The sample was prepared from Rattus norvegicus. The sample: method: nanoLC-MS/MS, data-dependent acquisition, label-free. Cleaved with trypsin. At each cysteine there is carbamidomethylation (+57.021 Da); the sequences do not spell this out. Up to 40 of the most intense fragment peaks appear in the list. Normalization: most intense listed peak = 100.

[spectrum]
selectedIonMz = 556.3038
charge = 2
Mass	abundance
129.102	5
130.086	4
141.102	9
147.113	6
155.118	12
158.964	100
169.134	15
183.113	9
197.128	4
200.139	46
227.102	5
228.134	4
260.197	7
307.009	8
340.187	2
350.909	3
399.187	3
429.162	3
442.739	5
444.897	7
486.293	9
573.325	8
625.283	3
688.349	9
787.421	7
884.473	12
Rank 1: NIPVDSPELK - secure, 99%
Modified residues: none; Monoisotopic mass: 1110.5921 Da; Precursor error: +0.9 ppm; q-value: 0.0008; Neutral mass: 1110.593 Da
Fragment matches: y1-H2O+ 129.102 | y1-NH3+ 130.086 | y1+ 147.113 | a2+ 200.139 | b2+ 228.134 | y2+ 260.197 | internal PEL 340.187 | internal PVDS 399.187 | internal DSPE 429.162 | y8++ 442.739 | y4+ 486.293 | y5+ 573.325 | internal PVDSPE 625.283 | y6+ 688.349 | y7+ 787.421 | y8+ 884.473